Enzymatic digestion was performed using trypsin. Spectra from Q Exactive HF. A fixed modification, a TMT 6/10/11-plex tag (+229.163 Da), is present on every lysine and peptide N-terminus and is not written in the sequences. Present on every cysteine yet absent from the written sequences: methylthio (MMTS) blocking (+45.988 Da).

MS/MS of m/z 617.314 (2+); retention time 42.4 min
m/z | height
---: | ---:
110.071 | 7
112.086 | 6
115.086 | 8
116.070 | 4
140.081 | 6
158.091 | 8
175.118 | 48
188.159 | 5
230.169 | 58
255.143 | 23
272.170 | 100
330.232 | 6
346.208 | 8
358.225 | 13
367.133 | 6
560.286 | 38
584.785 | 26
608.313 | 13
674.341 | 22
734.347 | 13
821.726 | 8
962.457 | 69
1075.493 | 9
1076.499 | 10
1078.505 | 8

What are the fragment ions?
112.09 = imm. R-NH3 | 158.09 = y1-NH3 | 175.12 = y1 | 230.17 = tag ion | 255.14 = y2-NH3 | 272.17 = y2 | 330.23 = a1 | 358.23 = b1 | 560.29 = b3 | 608.31 = parent-H2O(2+) | 674.34 = y6 | 734.35 = b5 | 962.46 = b7

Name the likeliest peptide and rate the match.
QSDSSVEPR, firm, 99%

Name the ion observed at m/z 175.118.
The signal at m/z 175.118 is annotated y1: the last residue (R), charge 1+.

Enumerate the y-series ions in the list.
y1, y2 and y6.

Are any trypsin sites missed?
None present.

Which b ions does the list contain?
b1, b3, b5 and b7.